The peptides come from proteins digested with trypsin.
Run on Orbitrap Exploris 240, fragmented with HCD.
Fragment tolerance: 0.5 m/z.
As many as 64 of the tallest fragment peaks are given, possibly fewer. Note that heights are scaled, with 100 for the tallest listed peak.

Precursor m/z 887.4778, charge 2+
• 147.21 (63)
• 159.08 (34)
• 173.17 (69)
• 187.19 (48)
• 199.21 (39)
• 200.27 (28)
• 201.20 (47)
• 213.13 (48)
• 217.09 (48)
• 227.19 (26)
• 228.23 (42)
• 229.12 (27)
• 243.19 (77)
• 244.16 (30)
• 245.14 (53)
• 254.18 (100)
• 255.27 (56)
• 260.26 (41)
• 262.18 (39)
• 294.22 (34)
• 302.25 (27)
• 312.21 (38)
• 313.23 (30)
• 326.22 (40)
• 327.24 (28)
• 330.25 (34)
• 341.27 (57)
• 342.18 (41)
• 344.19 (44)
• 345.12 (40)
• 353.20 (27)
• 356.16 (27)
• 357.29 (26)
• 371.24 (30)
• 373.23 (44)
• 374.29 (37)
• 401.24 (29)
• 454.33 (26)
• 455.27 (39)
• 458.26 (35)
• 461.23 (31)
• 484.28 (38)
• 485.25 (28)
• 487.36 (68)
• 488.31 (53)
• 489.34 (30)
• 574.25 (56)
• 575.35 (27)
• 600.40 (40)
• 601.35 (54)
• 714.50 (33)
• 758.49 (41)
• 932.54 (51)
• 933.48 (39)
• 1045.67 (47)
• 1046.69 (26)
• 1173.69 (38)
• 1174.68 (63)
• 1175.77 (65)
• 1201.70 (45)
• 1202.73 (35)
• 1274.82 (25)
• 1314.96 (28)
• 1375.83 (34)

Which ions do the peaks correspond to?
147.21,y_1+ +K
260.26,y_2+ +I
487.36,y_4+ +NL
600.40,y_5+ +I
1173.69,y_10+
159.08,b_2+ +AS
401.24,b_4+ +LE
601.35,b_6+ +TV
932.54,b_9+ +SDE
1174.68,b_11+ +EL
254.18,b_3-H2O+
484.28,b_5-H2O+
373.23,y_3+ or a_4+
933.48,b_9+ isotope

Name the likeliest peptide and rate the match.
ASLETVSDEELINLIK [very high, 99%]

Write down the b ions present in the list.
b2, b4, b6, b9 and b11.

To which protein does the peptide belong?
Thioredoxin domain-containing protein (LOC411255, A0A7M7TF71), residues 19 to 34.

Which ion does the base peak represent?
m/z 254.18 represents b_3-H2O+, namely the first 3 residues (ASL), charge 1+ after loss of water.

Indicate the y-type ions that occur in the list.
y1, y2, y4, y5 and y10.